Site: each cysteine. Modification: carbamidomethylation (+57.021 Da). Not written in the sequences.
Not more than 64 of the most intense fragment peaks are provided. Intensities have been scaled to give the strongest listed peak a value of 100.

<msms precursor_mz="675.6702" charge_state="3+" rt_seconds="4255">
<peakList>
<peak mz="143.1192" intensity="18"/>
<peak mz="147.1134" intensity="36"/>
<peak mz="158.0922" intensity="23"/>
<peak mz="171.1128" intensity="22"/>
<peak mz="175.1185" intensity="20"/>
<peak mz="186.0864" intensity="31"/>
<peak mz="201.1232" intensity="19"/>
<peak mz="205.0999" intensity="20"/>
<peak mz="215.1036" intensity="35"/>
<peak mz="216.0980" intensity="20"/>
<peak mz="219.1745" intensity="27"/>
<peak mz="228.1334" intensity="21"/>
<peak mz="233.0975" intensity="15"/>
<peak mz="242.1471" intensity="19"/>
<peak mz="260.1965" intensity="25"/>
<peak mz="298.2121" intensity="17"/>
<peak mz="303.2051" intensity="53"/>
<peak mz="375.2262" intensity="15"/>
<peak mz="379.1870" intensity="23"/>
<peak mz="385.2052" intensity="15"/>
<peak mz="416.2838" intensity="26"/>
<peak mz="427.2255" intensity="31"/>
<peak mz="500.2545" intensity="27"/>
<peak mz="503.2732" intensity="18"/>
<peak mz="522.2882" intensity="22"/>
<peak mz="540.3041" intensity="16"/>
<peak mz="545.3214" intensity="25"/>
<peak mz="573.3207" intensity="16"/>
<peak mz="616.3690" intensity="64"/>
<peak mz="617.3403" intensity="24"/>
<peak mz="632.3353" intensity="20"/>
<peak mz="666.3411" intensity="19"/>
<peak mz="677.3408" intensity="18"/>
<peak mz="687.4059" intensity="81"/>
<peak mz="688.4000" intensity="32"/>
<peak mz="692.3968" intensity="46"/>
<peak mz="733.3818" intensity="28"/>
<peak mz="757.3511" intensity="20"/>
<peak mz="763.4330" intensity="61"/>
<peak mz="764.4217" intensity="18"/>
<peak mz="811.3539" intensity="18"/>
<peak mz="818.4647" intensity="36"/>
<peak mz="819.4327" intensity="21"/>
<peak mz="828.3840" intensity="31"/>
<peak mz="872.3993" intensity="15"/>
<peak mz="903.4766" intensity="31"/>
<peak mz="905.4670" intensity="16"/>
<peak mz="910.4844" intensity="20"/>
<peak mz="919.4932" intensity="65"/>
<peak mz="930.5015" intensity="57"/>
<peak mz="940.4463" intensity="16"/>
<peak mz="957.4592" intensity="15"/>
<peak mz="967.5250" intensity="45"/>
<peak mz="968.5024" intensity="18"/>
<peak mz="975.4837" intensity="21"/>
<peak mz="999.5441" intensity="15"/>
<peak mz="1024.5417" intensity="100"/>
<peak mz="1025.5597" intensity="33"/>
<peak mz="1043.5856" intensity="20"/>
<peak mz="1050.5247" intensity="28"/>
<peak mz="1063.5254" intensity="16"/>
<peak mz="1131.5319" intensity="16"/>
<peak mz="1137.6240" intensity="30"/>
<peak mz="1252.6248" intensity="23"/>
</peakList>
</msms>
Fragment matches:
147.1134	y1+
303.2051	y2+
416.2838	y3+
545.3214	y4+
616.3690	y5+
687.4059	y6+
919.4932	y8+
1050.5247	y9+
186.0864	b2+
500.2545	b5+
757.3511	b7+
828.3840	b8+
811.3539	b8-NH3+
957.4592	b9-H2O+
158.0922	a2+
Assignment: NATNVEQAFMTMAAEIK[Formyl]K - 85%; else NATNVEQAFMTMAAEIKK[Formyl] - 5%
Positional isomers that this scan does not fully resolve.
PTMs: formylation on K17; Monoisotopic mass: 2023.9707 Da; Precursor mass error: +8.9 ppm; Bond coverage: 12 of 17; Measured neutral mass: 2023.989 Da; Residues the ladder does not order: N1-A2, T3-V5, E6-Q7, T11-M12

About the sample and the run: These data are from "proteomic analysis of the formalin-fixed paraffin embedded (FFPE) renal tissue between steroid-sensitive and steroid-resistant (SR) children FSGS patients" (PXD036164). The sample derives from Homo sapiens. Experimental condition: material: kidney biopsy, formalin-fixed paraffin-embedded; clinical group: focal segmental glomerulosclerosis (children). The sample was digested using trypsin. For these measurements the instrument was Q Exactive HF and fragmentation was done by HCD.